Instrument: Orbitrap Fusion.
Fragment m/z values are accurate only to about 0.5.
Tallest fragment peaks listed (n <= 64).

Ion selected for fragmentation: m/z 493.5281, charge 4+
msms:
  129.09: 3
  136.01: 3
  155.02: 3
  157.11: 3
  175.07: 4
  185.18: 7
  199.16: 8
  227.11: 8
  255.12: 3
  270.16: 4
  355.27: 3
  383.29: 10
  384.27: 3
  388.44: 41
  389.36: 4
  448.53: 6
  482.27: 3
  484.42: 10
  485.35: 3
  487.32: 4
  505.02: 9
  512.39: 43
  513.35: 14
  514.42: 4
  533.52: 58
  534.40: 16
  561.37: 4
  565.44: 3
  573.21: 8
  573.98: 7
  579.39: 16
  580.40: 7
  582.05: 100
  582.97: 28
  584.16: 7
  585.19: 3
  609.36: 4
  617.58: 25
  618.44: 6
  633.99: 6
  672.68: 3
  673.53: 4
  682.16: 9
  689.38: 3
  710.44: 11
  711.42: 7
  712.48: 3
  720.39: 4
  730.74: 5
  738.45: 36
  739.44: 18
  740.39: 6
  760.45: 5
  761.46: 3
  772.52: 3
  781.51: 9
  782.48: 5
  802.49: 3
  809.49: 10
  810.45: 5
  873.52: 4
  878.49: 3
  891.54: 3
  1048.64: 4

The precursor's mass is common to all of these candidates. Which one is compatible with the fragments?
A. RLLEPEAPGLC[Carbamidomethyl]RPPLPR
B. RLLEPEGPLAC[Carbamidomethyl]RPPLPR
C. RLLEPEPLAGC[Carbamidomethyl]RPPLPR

A = RLLEPEAPGLC[Carbamidomethyl]RPPLPR.

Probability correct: 0.99
What each peak is: 129.09 a1, 157.11 y1-H2O, 175.07 y1, 270.16 b2, 355.27 a3, 383.29 b3, 384.27 b3 iso1, 388.44 y10^3, 484.42 a4, 505.02 y8^2, 512.39 b4, 513.35 b4 iso1, 533.52 y9^2, 579.39 y5, 580.40 y5 iso1, 582.05 y10^2, 609.36 b5, 617.58 y11^2, 682.16 y12^2, 710.44 a6, 720.39 b6-H2O, 738.45 b6, 739.44 b6 iso1, 781.51 a7, 809.49 b7, 810.45 b7 iso1